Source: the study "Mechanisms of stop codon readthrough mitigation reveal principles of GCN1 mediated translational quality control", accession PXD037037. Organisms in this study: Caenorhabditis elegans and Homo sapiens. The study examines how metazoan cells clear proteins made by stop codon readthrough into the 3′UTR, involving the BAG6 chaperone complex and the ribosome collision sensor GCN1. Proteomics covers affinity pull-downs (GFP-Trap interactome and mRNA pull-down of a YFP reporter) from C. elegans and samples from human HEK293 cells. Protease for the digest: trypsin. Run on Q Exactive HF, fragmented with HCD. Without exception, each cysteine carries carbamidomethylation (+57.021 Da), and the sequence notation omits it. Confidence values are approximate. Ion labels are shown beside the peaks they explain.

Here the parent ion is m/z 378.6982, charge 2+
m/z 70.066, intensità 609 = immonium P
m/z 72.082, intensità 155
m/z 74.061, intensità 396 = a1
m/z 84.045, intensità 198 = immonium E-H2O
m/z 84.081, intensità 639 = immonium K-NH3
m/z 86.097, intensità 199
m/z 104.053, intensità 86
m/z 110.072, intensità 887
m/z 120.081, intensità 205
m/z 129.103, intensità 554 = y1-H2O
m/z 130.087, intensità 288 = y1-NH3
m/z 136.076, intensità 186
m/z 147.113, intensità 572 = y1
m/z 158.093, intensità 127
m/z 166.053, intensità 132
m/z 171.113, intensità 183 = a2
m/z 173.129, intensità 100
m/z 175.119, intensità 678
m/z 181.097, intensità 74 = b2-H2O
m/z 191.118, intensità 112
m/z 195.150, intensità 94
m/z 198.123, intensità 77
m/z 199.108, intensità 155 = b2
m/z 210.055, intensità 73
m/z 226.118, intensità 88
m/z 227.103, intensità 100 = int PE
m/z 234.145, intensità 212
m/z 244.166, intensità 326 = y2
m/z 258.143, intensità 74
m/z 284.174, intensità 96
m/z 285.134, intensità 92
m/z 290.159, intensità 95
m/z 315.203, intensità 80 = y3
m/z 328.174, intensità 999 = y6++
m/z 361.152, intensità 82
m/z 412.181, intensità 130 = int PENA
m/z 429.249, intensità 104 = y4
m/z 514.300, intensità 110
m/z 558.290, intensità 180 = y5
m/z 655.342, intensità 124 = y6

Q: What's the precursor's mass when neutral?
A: 755.382 Da, i.e. (m/z − 1.00728) × 2.

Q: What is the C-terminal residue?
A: The residue is lysine (K).

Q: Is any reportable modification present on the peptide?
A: Nope.

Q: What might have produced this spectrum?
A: TPENAPK [very strong, 99%]

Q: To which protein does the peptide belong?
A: Secreted protein (CELE_Y39B6A.5, Q9NET2, Caenorhabditis elegans), residues 29 to 35.

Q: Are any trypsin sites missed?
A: Zero missed sites.

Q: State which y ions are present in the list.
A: y1, y2, y3, y4, y5 and y6.